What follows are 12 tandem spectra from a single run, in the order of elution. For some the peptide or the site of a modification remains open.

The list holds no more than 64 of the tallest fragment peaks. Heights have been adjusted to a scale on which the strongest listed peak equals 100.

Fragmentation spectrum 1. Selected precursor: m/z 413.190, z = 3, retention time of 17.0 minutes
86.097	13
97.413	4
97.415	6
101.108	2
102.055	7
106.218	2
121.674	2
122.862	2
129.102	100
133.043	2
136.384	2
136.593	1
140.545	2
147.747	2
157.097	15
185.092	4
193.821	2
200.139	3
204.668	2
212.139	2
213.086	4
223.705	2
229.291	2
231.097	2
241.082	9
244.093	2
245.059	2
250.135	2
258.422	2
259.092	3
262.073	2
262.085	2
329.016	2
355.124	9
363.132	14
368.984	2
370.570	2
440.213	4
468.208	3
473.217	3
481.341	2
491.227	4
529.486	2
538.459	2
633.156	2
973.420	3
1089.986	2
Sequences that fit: none found

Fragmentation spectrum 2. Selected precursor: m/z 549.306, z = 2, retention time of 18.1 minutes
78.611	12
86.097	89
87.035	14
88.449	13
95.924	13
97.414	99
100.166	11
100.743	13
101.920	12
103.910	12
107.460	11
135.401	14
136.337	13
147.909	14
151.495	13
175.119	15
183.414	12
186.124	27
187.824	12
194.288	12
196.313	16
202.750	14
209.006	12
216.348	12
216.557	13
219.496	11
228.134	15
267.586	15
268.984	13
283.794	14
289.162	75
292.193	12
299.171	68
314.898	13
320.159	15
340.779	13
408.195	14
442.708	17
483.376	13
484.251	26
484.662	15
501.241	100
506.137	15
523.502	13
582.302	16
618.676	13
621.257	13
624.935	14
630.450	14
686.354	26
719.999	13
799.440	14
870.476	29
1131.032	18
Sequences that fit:
* LNALK[+57.0215]PDNR (75%)
Fragment assignments:
y4	501.24
immonium L/I	86.10
y2	289.16
b3	299.17
y7	870.48
y5	686.35
y8-NH3^2+	484.25
b2	228.13
y1	175.12
y6	799.44

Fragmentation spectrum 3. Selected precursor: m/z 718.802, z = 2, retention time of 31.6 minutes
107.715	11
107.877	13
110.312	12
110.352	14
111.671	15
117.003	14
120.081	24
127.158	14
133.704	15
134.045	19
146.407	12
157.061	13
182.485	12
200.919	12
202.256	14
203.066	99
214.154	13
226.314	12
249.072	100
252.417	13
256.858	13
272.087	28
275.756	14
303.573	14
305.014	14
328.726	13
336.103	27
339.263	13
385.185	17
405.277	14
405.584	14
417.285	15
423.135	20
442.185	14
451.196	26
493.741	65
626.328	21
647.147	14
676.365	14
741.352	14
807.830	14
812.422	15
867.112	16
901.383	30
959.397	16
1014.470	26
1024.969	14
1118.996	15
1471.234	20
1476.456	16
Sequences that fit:
* [+57.0215]-LGPMIGC[+57.0215]DLSSDD (40%)
Fragment assignments:
y2	249.07
b8	901.38
y3	336.10
b9	1014.47
b6	626.33
y4	423.14
y1	134.05

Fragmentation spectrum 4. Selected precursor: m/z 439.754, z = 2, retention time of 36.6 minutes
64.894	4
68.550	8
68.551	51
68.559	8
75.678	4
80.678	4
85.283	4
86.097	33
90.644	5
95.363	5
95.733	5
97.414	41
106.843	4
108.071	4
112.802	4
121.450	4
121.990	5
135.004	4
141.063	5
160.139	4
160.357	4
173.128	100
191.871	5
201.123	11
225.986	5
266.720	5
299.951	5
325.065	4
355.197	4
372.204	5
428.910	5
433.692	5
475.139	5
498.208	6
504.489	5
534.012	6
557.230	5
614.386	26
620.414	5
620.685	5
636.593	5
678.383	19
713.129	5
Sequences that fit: none found

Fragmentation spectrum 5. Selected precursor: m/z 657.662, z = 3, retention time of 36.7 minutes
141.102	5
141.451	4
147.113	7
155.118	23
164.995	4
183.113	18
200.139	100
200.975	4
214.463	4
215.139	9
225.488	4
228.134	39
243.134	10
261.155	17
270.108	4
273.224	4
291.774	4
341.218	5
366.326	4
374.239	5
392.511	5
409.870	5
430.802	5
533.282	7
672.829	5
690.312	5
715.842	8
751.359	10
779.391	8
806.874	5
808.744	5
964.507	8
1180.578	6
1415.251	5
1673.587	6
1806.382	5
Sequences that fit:
* NILEASYDTK[+57.0215]FEEINK (75%)
Fragment assignments:
a2	200.14
b2	228.13
y2	261.16
internal LE	243.13
y12^2+	751.36
internal LE-CO	215.14
y7	964.51
y6	779.39
y11^2+	715.84
y1	147.11
y8^2+	533.28
y9	1180.58
y3	374.24
b3	341.22
y13-H2O^2+	806.87

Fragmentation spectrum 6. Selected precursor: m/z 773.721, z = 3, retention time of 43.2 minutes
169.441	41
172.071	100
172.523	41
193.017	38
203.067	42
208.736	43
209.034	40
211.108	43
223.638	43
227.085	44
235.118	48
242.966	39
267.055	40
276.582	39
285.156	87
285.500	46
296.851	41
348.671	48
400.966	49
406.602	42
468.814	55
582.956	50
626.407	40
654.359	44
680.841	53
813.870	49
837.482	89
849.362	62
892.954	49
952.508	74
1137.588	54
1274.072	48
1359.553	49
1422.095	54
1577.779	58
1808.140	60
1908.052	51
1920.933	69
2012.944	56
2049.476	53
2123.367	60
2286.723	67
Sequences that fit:
* NGIYSPHWNLNAN[+0.9840]SVIYVTR (90%)
Bonds covered: 6 of 19
Fragment assignments:
b2	172.07
y7	837.48
b3	285.16
y8	952.51
y10	1137.59
y15^2+	892.95

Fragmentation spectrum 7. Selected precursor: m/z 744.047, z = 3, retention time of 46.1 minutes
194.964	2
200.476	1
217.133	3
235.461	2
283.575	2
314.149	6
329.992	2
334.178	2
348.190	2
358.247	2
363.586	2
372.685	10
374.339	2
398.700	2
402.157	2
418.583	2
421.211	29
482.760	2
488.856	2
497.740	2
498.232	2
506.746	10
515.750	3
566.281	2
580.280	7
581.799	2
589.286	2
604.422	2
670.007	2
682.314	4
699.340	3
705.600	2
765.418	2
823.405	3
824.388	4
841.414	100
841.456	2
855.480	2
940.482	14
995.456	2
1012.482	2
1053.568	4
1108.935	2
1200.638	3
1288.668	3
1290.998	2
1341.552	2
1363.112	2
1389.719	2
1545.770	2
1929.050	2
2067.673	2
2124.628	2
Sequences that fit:
* QVKNNN[+0.9840]PFSFLVPPQESQR (75%)
* QVKN[+0.9840]NNPFSFLVPPQESQR (5%)
* QVKNN[+0.9840]NPFSFLVPPQESQR (5%)
Fragment assignments, assuming the first:
y7	841.41
y7^2+	421.21
y8	940.48
b9-H2O^2+	506.75
y6^2+	372.69
b10-H2O^2+	580.28
y9	1053.57
y7-NH3	824.39
b6-NH3	682.31
b9^2+	515.75
b6	699.34
y10	1200.64
y7-H2O	823.41
b9-H2O	1012.48
b7^2+	398.70
b12	1389.72
b10^2+	589.29
internal SFL	348.19

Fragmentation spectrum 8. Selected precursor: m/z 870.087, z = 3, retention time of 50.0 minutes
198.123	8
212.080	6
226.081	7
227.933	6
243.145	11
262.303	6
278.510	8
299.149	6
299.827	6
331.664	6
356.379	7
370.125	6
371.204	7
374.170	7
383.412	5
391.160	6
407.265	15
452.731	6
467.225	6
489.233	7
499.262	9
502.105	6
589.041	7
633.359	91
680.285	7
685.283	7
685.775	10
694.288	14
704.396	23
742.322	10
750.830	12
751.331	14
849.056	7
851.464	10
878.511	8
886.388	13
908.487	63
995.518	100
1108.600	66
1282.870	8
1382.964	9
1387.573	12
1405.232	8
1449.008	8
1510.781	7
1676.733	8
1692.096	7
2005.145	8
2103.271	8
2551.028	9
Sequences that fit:
* GK[+57.0215]QQEEENEGSNILSGFAPEFLK (35%)
* [+57.0215]-GKQQEEENEGSNILSGFAPEFLK (35%)
Fragment assignments, assuming the first:
y9	995.52
y5	633.36
y10	1108.60
y8	908.49
y6	704.40
y3	407.27
b13^2+ iso1	751.33
b12^2+	694.29
b7	886.39
b13^2+	750.83
b12	1387.57
b2	243.15
y7	851.46
b13-NH3^2+	742.32
b12-NH3^2+	685.78
b4	499.26
b12-H2O^2+	685.28
b3	371.20
internal PEF	374.17

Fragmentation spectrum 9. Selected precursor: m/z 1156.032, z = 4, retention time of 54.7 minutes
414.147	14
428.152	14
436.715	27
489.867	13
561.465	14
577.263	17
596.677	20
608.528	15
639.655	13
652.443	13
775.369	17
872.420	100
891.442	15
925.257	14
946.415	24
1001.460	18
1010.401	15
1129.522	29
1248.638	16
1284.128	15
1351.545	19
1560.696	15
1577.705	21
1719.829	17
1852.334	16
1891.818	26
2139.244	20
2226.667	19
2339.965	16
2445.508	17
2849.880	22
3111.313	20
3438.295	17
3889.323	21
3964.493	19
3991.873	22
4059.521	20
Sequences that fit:
* RPSYTN[+0.9840]GPQEIYIQQGN[+0.9840]GIFGM[+15.9949]IFPGC[+57.0215]PSTYQEPQESQQR (40%)
* RPSYTN[+0.9840]GPQEIYIQQGNGIFGM[+15.9949]IFPGC[+57.0215]PSTYQEPQESQQR picked at isotope +1 (5%)
Fragment assignments, assuming the first:
y7	872.42
y9	1129.52
y7^2+	436.72
y16	1891.82
y16^2+	946.42
y13	1577.71
y8	1001.46
internal PSTYQ	577.26
y6	775.37
y13-NH3	1560.70

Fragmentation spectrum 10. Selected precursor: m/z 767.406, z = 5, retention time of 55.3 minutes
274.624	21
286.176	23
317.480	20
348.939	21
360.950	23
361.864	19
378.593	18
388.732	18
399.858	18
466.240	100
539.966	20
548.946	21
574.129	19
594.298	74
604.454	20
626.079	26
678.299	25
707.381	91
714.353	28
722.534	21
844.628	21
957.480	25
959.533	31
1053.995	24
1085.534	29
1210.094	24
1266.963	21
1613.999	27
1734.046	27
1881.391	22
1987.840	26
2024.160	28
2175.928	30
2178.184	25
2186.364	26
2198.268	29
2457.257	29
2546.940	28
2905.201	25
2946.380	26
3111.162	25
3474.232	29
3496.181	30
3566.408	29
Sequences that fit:
* LITLAIPVNKPGRFESFFLSSTEAQQSYLQGFSR picked at isotope +1 (55%)
Fragment assignments:
y4	466.24
y6	707.38
y5	594.30
y9	1085.53
y8	957.48
internal TLA	286.18

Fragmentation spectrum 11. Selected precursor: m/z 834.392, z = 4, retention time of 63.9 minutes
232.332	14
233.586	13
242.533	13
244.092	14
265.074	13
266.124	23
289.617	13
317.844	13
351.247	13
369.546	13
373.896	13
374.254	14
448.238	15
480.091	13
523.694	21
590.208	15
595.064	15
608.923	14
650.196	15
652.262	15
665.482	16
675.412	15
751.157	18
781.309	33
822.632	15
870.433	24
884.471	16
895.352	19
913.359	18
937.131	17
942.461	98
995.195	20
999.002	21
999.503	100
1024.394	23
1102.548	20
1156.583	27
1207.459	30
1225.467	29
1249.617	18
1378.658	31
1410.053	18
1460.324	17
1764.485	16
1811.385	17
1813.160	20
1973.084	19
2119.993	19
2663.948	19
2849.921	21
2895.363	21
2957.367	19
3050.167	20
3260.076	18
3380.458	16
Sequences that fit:
* HQQEEENEGGSILSGFTLEFLEH[+57.0215]AFSVDK (30%)
* HQQEEENEGGSILSGFTLEFLE[+57.0215]HAFSVDK (10%)
Fragment assignments, assuming the first:
y16^2+	942.46
b6	781.31
y11	1378.66
b11-H2O	1207.46
b11	1225.47
y14^2+	870.43
b2	266.12
b8	1024.39
y17^2+	999.00
y9	1102.55
b7	895.35
y10	1249.62
y4	448.24
b5	652.26
internal EGG	244.09

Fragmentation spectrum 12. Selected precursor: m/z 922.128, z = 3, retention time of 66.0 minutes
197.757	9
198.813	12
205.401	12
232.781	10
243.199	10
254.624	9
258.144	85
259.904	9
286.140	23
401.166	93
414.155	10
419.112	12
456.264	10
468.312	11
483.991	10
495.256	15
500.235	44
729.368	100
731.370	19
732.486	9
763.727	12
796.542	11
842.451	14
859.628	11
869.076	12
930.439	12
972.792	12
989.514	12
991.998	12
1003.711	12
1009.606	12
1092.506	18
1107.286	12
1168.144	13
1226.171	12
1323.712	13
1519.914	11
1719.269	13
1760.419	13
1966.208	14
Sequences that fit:
* [+57.0215]-DLDVFLSVVDMNEGALFLPHFNSK (35%)
Fragment assignments:
y6	729.37
b3	401.17
a2	258.14
b4	500.24
b2	286.14
y4	495.26
y7	842.45
y8	989.51

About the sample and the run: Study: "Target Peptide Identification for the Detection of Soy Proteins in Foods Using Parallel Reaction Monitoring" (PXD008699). Sample species: Glycine max. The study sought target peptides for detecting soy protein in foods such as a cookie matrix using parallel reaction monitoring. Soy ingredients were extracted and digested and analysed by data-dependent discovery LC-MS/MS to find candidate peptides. Experimental condition: material: seed (soy ingredient); extract: Tris-HCl urea DTT PVPP buffer, tryptic digest. Protein cleavage by trypsin. The measurements used Q Exactive as the mass spectrometer and HCD for fragmentation.